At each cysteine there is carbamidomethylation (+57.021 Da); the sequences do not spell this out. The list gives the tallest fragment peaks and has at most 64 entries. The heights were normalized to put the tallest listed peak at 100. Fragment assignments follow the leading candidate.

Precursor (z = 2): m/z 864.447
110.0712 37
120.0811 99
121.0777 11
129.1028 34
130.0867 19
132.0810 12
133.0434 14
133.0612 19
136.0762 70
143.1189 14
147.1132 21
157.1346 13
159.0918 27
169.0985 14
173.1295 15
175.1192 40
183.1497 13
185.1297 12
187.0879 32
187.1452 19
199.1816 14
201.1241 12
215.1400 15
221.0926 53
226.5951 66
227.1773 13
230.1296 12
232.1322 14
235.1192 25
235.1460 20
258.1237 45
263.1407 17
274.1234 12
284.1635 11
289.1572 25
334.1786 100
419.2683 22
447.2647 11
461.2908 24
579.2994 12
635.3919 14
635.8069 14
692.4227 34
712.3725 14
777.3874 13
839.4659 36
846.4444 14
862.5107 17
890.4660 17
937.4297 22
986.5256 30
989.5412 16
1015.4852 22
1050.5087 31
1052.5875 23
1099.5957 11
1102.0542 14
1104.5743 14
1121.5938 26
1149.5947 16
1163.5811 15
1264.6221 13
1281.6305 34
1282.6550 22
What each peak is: 133.0612 is y1, 232.1322 is y2, 692.4227 is y6, 862.5107 is y8, 1121.5938 is y11, 1281.6305 is y12, 221.0926 is b2, 334.1786 is b3, 447.2647 is b4, 635.8069 is b12^2, 1104.5743 is y11-NH3, 1264.6221 is y12-NH3, 419.2683 is a4, 461.2908 is int LPHL, 110.0712 is immonium H, 133.0434 is immonium C(cam), 136.0762 is immonium Y
First choice: YGLLCGSDGLPHLIVN [0.99]
Mods: only the fixed ones
Formula: C77H122N20O23S
Explained intensity: 33%
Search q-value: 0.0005
Cleavage: one end was not made by the enzyme
Order not shown by the fragments: Y1-G2, G6-D8, G9-L10, P11-H12

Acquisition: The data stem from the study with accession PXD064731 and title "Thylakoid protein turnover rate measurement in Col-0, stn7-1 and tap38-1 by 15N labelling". The biological source of the sample is Arabidopsis thaliana. Recorded for this sample: strain: Col-0; genotype: wild type; treatment: 15N metabolic labelling. Proteins were proteolysed with trypsin. The measurements used Orbitrap Exploris 240 as the mass spectrometer and HCD for fragmentation.